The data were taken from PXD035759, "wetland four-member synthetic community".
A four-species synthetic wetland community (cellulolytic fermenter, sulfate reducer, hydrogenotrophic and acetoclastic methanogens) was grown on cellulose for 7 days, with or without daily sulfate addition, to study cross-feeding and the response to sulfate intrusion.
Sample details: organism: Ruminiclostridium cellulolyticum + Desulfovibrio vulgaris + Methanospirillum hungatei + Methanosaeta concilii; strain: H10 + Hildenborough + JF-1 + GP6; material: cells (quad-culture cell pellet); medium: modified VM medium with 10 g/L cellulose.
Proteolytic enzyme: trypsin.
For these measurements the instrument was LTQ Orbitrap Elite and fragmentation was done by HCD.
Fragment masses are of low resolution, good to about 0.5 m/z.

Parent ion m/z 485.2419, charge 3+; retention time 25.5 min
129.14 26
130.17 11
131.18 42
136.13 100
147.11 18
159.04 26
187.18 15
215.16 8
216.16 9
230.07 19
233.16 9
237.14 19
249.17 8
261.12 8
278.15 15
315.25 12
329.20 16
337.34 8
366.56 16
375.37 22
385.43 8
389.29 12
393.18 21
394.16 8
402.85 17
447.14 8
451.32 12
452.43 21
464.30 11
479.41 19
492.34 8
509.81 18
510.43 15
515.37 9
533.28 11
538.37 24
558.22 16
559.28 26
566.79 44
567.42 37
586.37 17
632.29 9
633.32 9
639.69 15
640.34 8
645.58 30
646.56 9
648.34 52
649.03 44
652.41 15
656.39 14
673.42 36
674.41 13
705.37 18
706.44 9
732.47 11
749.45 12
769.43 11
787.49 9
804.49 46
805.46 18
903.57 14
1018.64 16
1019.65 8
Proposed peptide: GTYNDVMNGLNKK
Certainty: very high
Alternative assignments: -
Modified residues: none
Elemental formula: C61H100N18O21S
Calculated mass: 1452.7031 Da
Precursor error: +0.5 ppm
Matched intensity: 51%
Bonds covered: 9 of 12
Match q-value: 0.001
Annotated peaks:
129.14 26 y1-H2O+
130.17 11 ?
131.18 42 a2+
136.13 100 imm. Y
147.11 18 y1+
159.04 26 b2+
187.18 15 ?
215.16 8 ?
216.16 9 ?
230.07 19 ?
233.16 9 ?
237.14 19 ?
249.17 8 ?
261.12 8 ?
278.15 15 ?
315.25 12 ?
329.20 16 ?
337.34 8 y6++
366.56 16 ?
375.37 22 ?
385.43 8 ?
389.29 12 y3+
393.18 21 ?
394.16 8 ?
402.85 17 y7++
447.14 8 ?
451.32 12 ?
452.43 21 y8++
464.30 11 ?
479.41 19 prec-H2O+++
492.34 8 ?
509.81 18 y9++
510.43 15 ?
515.37 9 ?
533.28 11 b10++ or b5-H2O+
538.37 24 ?
558.22 16 ?
559.28 26 y5+
566.79 44 y10++
567.42 37 ?
586.37 17 ?
632.29 9 b6-H2O+
633.32 9 ?
639.69 15 ?
640.34 8 ?
645.58 30 ?
646.56 9 ?
648.34 52 y11++
649.03 44 ?
652.41 15 ?
656.39 14 y6-NH3+
673.42 36 y6+
674.41 13 y6+ 13C
705.37 18 ?
706.44 9 ?
732.47 11 ?
749.45 12 ?
769.43 11 ?
787.49 9 ?
804.49 46 y7+
805.46 18 y7+ 13C
903.57 14 y8+
1018.64 16 y9+
1019.65 8 y9+ 13C